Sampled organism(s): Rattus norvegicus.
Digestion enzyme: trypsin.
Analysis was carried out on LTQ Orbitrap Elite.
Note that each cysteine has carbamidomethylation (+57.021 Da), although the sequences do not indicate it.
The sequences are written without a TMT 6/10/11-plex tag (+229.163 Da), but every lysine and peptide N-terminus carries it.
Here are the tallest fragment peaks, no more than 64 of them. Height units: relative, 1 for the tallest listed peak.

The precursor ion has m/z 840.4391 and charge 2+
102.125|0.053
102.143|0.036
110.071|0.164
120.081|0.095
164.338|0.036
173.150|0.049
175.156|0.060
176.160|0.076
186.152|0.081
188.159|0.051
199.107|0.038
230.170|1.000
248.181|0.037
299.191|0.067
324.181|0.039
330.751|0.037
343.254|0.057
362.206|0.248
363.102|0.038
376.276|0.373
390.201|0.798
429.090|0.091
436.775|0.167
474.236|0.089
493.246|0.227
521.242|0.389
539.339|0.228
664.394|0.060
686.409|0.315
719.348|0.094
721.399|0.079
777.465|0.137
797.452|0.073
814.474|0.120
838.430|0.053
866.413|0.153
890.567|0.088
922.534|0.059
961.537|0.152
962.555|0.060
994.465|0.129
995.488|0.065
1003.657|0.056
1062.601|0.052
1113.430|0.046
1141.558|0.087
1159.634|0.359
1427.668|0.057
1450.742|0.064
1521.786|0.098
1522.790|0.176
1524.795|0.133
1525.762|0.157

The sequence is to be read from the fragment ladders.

For precursor m/z 840.4391 and charge 2+: neutral mass 1678.864 Da.

y series | from C-terminus | start H2O + H+ (19.018):
y1 376.276: +357.258 = K(+229.16)
y2 539.339: +163.063 = Y
y3 686.409: +147.070 = F
y4 814.474: +128.065 = Q
y5 961.537: +147.063 = F
y7 1159.634: +198.097 = a gap that may be P + T (this step gives no order)
End of the y ladder to MH+: 520.24 = a gap that may be C(+57.02) + M, after taking off the terminal +229.16 (this step gives no order)

b ladder, starting at 1.007 for a proton, read from the N-terminus:
b1 390.201: +389.194 = C(+57.02) with the terminal +229.16
b2 521.242: +131.041 = M
b4 719.348: +198.106 = a gap that may be P + T (this step gives no order)
b5 866.413: +147.065 = F
b6 994.465: +128.052 = Q
Subtract the last b ion from the whole peptide (MH+, less water): 667.40 = an unassigned stretch

Result: CM[gap 198.106]FQFYK, incomplete where a mass is shown.

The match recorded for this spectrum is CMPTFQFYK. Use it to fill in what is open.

PT accounts for the 198.106 gap (calc. 198.100).
The whole peptide comes to 1678.862 Da, against 1678.864 measured.

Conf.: 99%
Explained peaks: 376.276 = y1; 539.339 = y2; 686.409 = y3; 814.474 = y4; 961.537 = y5; 1159.634 = y7; 390.201 = b1; 521.242 = b2; 719.348 = b4; 866.413 = b5; 994.465 = b6; 797.452 = y4-NH3; 362.206 = a1; 493.246 = a2; 199.107 = int(PT); 474.236 = int(PTFQ); 120.081 = F immonium; 230.170 = intact tag